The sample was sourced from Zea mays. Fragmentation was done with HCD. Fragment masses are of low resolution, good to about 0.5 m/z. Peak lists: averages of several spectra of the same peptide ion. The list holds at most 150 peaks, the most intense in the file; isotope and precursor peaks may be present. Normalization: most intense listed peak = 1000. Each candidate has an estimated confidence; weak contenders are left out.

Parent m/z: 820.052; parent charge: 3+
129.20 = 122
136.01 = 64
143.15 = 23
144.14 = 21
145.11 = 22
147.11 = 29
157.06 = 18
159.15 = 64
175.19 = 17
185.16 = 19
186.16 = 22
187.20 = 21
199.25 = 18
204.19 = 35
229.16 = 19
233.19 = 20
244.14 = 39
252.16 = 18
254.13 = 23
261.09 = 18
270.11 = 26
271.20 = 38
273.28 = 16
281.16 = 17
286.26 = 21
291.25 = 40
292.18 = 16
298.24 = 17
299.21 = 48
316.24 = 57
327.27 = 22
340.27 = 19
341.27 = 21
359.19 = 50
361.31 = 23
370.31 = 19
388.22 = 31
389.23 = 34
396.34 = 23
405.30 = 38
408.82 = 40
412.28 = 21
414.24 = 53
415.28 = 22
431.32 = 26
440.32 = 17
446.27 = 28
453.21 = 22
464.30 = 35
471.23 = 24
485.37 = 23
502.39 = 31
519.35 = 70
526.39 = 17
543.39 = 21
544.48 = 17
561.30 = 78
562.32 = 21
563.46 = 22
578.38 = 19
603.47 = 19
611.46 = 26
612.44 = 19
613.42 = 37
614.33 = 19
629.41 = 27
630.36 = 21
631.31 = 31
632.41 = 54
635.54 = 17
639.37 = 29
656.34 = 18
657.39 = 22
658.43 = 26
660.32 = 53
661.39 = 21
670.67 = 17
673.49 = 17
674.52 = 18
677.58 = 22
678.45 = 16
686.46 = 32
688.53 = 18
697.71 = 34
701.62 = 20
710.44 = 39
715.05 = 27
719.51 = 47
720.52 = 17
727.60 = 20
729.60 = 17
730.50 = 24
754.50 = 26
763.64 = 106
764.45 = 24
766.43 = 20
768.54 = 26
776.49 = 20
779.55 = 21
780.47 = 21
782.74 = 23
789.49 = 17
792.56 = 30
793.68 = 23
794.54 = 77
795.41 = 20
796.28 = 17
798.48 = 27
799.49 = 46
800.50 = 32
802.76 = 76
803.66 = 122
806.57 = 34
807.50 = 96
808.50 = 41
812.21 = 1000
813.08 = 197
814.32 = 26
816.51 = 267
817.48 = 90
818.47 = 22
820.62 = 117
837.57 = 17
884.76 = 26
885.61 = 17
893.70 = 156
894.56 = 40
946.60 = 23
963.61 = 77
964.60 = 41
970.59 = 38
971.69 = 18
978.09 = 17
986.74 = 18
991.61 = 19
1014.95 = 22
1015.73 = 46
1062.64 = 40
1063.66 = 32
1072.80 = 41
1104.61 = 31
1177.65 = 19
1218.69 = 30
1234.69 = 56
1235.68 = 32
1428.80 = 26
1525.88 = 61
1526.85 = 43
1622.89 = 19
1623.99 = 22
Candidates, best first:
1. SGK(ac)DGWYPPGHGDVFPSLNNSGK [0.95]
Calculated mass: 2457.1349 Da
Intensity explained: 47%
Bonds covered: 18 of 22
Order taken from the database: S1-G2, K3-W6
Ion assignments: 129.20 = y1-H2O, 145.11 = b2, 147.11 = y1, 159.15 = W immonium, 186.16 = y2-H2O, 204.19 = y2, 291.25 = y3, 388.22 = y4-NH3, 405.30 = y4, 412.28 = b4-H2O, 519.35 = y5, 632.41 = y6, 686.46 = y13++, 719.51 = y7, 720.52 = y7 M+1, 763.64 = y15++, 798.48 = y8-H2O, 799.49 = y8-NH3, 803.66 = y16-NH3++, 812.21 = y16++, 816.51 = y8, 817.48 = y8 M+1, 893.70 = y17++, 963.61 = y9, 964.60 = y9 M+1, 970.59 = b18++, 1062.64 = y10, 1063.66 = y10 M+1, 1177.65 = y11, 1234.69 = y12, 1235.68 = y12 M+1, 1428.80 = y14, 1525.88 = y15, 1526.85 = y15 M+1, 1622.89 = y16, 1623.99 = y16 M+1